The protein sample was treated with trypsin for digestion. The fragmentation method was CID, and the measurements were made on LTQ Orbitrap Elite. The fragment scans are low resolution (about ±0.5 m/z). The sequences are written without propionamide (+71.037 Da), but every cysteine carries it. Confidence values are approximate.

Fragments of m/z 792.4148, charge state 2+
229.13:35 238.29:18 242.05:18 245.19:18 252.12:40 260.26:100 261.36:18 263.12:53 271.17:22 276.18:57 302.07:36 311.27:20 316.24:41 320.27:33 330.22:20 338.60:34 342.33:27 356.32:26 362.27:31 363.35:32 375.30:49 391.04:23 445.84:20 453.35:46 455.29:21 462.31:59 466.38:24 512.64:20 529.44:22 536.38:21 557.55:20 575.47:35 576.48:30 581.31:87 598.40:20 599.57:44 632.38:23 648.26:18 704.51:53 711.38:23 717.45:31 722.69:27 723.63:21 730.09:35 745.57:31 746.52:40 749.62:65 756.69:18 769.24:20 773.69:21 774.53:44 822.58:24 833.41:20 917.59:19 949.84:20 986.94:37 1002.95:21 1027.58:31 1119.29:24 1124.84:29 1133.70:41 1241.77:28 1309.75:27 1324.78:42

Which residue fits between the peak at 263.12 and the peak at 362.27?
Here the gap is 99.15, a match for valine (V) with its residue mass of 99.07.

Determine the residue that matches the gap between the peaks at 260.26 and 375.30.
The peaks are 115.04 apart, matching aspartate (D) with residue mass 115.03.

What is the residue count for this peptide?
A total of 13 residues.

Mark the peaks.
- 260.26: y2
- 375.30: y3
- 745.57: y6
- 263.12: b2
- 362.27: b3
- 711.38: b6
- 356.32: b6++
- 1324.78: b11
- 245.19: b2-H2O
- 598.40: b5 or y5-H2O

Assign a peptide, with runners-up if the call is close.
M(ox)DVVHLQEQLDLK
Estimated probability: 0.85
Lower-ranked matches: none of these 0.15

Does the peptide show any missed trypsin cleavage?
Missed sites: 0.